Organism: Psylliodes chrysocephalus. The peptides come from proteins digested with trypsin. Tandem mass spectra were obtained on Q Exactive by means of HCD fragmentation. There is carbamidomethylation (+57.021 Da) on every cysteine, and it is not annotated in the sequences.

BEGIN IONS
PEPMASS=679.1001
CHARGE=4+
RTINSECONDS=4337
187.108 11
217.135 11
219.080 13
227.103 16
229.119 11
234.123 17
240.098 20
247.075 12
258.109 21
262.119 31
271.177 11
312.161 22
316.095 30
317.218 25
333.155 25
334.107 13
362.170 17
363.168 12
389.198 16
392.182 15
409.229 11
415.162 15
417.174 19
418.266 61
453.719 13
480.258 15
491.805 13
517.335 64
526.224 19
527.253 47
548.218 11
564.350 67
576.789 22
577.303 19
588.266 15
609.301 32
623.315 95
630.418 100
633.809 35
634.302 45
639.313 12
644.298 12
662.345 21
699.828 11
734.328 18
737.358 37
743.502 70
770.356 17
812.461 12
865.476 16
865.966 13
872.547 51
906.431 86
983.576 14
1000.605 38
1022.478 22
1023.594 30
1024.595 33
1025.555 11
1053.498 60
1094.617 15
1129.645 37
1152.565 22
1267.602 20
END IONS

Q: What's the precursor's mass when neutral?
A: 2712.371 Da, where the mass equals 4 times (m/z − 1.00728).

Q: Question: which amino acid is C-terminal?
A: Lysine, i.e. K.

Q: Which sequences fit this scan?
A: ASIHAEAPEFVDMSVEQEILVTGIK (0.99)

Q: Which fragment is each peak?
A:
* 317.218 = y3
* 418.266 = y4
* 517.335 = y5
* 630.418 = y6
* 743.502 = y7
* 872.547 = y8
* 1000.605 = y9
* 1129.645 = y10
* 480.258 = b5
* 609.301 = b6
* 389.198 = b8²⁺
* 906.431 = b9
* 453.719 = b9²⁺
* 1053.498 = b10
* 527.253 = b10²⁺
* 1152.565 = b11
* 576.789 = b11²⁺
* 1267.602 = b12
* 634.302 = b12²⁺
* 699.828 = b13²⁺
* 983.576 = y9-NH3
* 491.805 = y9-H2O²⁺
* 734.328 = b14-H2O²⁺
* 187.108 = int(SV)
* 219.080 = int(MS)
* 227.103 = int(PE)
* 229.119 = int(VE)
* 240.098 = int(EQ-H2O)
* 247.075 = int(DM)
* 258.109 = int(EQ)
* 316.095 = int(DMS-H2O)
* 334.107 = int(DMS)
* 362.170 = int(FVD)
* 588.266 = int(PEFVD)
Probable second peptide in the scan: FSQYIMPFGDLNPTYSR, charge 3, m/z 679.32; its peaks: b3 363.168, y5 623.315, b5 639.313, y6 737.358, b6 770.356